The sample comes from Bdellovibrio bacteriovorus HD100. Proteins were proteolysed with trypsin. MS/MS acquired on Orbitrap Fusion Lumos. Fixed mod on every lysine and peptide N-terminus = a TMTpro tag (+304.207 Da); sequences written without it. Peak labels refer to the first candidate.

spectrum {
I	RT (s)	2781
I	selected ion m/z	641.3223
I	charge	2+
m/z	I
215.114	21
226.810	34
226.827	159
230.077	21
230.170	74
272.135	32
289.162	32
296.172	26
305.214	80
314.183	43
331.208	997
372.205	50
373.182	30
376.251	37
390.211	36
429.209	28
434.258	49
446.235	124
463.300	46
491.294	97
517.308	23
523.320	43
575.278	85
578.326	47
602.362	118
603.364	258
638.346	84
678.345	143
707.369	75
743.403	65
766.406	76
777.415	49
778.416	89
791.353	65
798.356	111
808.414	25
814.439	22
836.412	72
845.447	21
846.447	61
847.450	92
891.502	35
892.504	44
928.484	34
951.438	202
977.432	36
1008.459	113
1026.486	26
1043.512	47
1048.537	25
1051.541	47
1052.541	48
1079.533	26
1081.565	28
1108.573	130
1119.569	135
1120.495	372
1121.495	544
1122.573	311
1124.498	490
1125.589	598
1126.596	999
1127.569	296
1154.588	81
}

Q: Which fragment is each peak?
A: 331.208: y3, 446.235: y4, 575.278: y5, 791.353: y7, 491.294: b1, 578.326: b2, 707.369: b3, 836.412: b4, 951.438: b5, 1008.459: b6, 314.183: y3-NH3, 429.209: y4-NH3, 463.300: a1, 808.414: a4, 305.214: whole tag

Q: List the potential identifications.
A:
- WSEEDGVR (secure)
Likely co-fragmented peptide: EGADVLTGGR/2 at m/z 639.85, with 289.162: y3, 390.211: y4, 602.362: y6, 845.447: y9